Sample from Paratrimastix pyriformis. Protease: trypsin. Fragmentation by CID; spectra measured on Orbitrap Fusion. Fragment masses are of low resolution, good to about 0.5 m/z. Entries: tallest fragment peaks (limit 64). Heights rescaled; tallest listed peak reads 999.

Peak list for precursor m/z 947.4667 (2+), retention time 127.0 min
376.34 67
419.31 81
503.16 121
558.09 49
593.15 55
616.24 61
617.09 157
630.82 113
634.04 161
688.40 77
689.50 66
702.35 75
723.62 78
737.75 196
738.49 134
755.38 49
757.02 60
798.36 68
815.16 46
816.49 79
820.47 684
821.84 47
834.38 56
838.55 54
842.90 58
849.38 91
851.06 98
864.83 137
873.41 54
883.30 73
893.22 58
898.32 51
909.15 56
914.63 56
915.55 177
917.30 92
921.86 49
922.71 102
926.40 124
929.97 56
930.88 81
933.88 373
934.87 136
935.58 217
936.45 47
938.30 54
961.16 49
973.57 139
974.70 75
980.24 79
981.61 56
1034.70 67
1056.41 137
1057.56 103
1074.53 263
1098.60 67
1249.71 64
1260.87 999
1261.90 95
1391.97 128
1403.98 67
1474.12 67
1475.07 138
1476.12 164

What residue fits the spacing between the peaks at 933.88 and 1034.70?
The residue mass of threonine (T) is 101.05, which matches the gap of 100.82.

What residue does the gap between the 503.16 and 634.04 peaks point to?
Gap of 130.88 observed, consistent with residue mass 131.04 for methionine (M).

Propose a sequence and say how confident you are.
NSDWMPETLPEFAK(+229.16) (99%)

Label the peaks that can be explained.
376.34 -> y1, 503.16 -> b4, 616.24 -> b5-H2O, 617.09 -> b5-NH3, 630.82 -> y9(2+), 634.04 -> b5, 723.62 -> y4, 820.47 -> y5, 915.55 -> y6-H2O, 933.88 -> y6, 934.87 -> y6 M+1, 1034.70 -> y7, 1056.41 -> b9-H2O, 1074.53 -> b9, 1260.87 -> y9, 1261.90 -> y9 M+1, 1391.97 -> y10

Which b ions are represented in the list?
b4, b5 and b9.